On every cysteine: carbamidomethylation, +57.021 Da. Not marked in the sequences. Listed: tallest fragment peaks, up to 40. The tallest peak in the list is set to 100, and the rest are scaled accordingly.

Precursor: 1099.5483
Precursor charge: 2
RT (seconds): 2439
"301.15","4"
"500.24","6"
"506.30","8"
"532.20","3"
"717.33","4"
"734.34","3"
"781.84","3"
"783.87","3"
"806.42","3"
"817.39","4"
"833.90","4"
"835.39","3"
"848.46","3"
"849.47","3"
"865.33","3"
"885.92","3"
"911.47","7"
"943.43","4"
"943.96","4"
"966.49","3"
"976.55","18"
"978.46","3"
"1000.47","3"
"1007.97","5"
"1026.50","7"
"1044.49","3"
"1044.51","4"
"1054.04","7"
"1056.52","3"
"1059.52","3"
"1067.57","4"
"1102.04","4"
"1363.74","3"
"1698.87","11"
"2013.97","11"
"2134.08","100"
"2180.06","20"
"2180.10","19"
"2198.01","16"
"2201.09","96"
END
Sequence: IAEGESFTCNIKENVLM(ox)VK
Certainty: very high
Modified residues: oxidation on M17
Formula: C94H156N24O32S2
Calculated monoisotopic mass: 2197.0759 Da
Cleavages seen: 9 of 18
Source protein: T9SS C-terminal target domain-containing protein (D1632_17435, A0A3M7L7U5)
Order not fixed by the main ion series: I1-A2, E3-E5, C9-I11, E13-V15, L16-V18
What each peak is: b5 = 500.24, y4 = 506.30, b7 = 734.34, y13²⁺ = 806.42, b8-H2O = 817.39, b8 = 835.39, y7 = 848.46, y8 = 976.55, b18²⁺ = 1026.50, y14 = 1698.87, y17 = 2013.97

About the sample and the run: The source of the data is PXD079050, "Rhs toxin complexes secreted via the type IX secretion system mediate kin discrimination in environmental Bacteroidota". The sample originates from Chryseobacterium nematophagum. Sample conditions: material: culture supernatant (secreted proteins); genotype: wild type; time: overnight culture; extract: TCA precipitation. The protein sample was treated with trypsin for digestion. What were the spectra measured on? timsTOF HT.